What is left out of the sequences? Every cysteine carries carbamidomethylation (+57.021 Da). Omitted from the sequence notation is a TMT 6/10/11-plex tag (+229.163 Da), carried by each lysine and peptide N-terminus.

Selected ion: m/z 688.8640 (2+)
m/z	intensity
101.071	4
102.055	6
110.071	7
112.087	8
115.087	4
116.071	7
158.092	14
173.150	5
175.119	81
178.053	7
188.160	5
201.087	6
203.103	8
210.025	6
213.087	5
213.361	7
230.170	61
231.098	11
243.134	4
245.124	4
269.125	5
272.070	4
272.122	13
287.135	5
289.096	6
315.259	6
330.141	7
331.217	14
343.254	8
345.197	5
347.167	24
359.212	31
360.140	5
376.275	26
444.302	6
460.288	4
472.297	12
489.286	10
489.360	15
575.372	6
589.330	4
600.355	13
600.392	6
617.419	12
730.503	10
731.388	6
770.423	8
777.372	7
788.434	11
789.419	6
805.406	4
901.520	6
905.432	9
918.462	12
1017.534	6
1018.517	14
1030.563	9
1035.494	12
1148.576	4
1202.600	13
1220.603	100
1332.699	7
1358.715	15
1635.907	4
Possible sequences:
- EIQSTLEGDR (prob. 99%)
Chemical formula: C54[13C]4H98N15[15N]O22
Precursor mass error: -0.8 ppm
Explained intensity: 47%
Source protein: LLGL scribble cell polarity complex component 2 (LLGL2, Q6P1M3)
Organism: Homo sapiens
Precursor neutral mass: 1375.713 Da
Order not shown by the fragments: S4-T5, G8-D9
Identified fragments: y1 = 175.119, y3 = 347.167, y7 = 777.372, y8 = 905.432, y9 = 1018.517, b1 = 359.212, b2 = 472.297, b3 = 600.355, b5 = 788.434, b6 = 901.520, b7 = 1030.563, b9 = 1202.600, y1-NH3 = 158.092, y3-NH3 = 330.141, b5-H2O = 770.423, a1 = 331.217, a2 = 444.302, immonium Q = 101.071, immonium E = 102.055, immonium R-NH3 = 112.087, cleaved tag = 230.170

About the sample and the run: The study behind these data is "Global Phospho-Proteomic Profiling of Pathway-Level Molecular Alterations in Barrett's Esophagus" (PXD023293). Material from Homo sapiens was analysed. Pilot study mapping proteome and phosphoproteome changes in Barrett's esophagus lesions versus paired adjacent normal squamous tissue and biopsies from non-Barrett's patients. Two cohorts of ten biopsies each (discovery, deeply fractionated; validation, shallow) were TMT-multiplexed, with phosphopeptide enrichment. Conditions of this sample: material: esophageal biopsy; multiplexed: Barrett's esophagus, paired adjacent normal and non-Barrett's control biopsies. The digest was prepared with trypsin. Instrument: Q Exactive HF-X. Fragment peaks have been charge-reduced to 1+ wherever their charge could be determined.